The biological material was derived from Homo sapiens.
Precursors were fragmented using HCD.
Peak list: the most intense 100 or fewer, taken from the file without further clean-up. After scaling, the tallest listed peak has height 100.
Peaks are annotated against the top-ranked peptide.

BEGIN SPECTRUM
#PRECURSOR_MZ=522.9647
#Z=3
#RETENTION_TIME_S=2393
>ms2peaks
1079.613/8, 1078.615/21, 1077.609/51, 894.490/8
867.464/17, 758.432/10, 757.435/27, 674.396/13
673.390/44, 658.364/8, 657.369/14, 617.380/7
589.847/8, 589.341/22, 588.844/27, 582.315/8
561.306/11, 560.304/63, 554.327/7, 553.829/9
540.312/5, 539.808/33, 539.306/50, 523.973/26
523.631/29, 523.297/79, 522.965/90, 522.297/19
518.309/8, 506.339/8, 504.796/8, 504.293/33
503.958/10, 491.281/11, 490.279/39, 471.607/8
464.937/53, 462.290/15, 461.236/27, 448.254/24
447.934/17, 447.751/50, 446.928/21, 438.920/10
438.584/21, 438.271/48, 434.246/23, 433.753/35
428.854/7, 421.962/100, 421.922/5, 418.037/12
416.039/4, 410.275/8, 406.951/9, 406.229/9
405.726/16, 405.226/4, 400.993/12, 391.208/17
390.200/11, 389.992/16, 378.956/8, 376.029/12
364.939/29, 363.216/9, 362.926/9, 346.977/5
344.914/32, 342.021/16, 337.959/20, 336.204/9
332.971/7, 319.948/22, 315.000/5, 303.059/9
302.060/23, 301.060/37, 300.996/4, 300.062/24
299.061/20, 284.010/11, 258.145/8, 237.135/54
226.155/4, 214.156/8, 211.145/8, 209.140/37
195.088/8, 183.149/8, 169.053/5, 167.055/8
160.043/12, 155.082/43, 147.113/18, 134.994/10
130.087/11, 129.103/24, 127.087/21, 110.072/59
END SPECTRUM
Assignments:
| m/z | ion |
|---|---|
| 147.113 | y1 |
| 390.200 | y3 |
| 461.236 | y4 |
| 560.304 | y5 |
| 673.390 | y6 |
| 405.726 | y7++ |
| 867.464 | y8 |
| 1077.609 | y10 |
| 539.306 | y10++ |
| 588.844 | y11++ |
| 657.369 | y12++ |
| 438.584 | y12+++ |
| 471.607 | y13+++ |
| 503.958 | y14+++ |
| 155.082 | b2 |
| 391.208 | b4 |
| 490.279 | b5 |
| 757.435 | b8 |
| 894.490 | b9 |
| 447.751 | b9++ |
| 504.293 | b10++ |
| 553.829 | b11++ |
| 129.103 | y1-H2O |
| 130.087 | y1-NH3 |
| 258.145 | y2-H2O |
| 127.087 | a2 |
| 226.155 | a3 |
| 363.216 | a4 |
| 522.965 | parent+++ |
| 183.149 | int PL-CO |
| 195.088 | int GH |
| 209.140 | int VH-CO |
| 211.145 | int PL |
| 237.135 | int VH |
| 336.204 | int VHV |
| 405.226 | int PLGH |
| 518.309 | int PLGHI |
| 617.380 | int PLGHIV |
| 110.072 | imm. H |
| 406.229 | y7++ M+1 |
| 438.920 | y12+++ M+1 |
| 448.254 | b9++ M+1 |
| 491.281 | b5 M+1 |
| 504.796 | b10++ M+1 |
| 523.297 | parent+++ M+1 |
| 523.631 | parent+++ M+2 |
| 539.808 | y10++ M+1 |
| 540.312 | y10++ M+2 |
| 554.327 | b11++ M+1 |
| 561.306 | y5 M+1 |
| 589.341 | y11++ M+1 |
| 589.847 | y11++ M+2 |
| 674.396 | y6 M+1 |
| 758.432 | b8 M+1 |
| 1078.615 | y10 M+1 |
| 1079.613 | y10 M+2 |
Candidate peptides: {"GPVHVPLGHIVANEK": "confident"}
Monoisotopic mass: 1565.8678 Da
Intensity explained: 62%
Source protein: Fanconi anemia core complex-associated protein 24 (FAAP24, Q9BTP7)
Precursor neutral mass: 1565.872 Da
Stretches of unproven order: P6-L7, N13-E14